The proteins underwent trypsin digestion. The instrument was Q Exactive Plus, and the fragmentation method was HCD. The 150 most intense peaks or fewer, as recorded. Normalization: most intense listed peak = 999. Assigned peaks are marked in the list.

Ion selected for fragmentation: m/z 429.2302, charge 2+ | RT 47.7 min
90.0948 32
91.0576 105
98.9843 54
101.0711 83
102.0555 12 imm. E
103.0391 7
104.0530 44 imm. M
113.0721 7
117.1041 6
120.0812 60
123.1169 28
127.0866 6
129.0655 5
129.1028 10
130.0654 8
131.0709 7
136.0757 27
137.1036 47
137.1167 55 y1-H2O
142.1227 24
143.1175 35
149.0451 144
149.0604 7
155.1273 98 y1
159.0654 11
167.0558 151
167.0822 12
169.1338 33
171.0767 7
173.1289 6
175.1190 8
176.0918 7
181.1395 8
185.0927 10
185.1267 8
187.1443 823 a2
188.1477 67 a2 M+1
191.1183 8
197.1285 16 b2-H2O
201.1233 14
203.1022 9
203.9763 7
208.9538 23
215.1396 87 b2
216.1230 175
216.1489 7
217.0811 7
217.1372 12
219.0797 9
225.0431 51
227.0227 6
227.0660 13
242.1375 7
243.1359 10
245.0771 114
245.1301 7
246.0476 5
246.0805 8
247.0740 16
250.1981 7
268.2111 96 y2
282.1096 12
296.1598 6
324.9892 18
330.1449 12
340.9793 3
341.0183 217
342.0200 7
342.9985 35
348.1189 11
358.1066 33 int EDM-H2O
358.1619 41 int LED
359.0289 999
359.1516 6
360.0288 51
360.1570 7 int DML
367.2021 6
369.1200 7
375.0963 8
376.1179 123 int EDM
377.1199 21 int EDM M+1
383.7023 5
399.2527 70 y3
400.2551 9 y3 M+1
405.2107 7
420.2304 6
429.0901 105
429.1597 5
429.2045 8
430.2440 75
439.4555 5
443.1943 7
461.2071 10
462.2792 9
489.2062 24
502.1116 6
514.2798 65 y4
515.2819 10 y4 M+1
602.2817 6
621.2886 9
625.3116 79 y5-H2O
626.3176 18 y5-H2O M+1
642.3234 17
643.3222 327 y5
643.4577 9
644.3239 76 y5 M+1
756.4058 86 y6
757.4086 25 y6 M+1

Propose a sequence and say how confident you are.
TLEDMLK[+8.0142] (99%)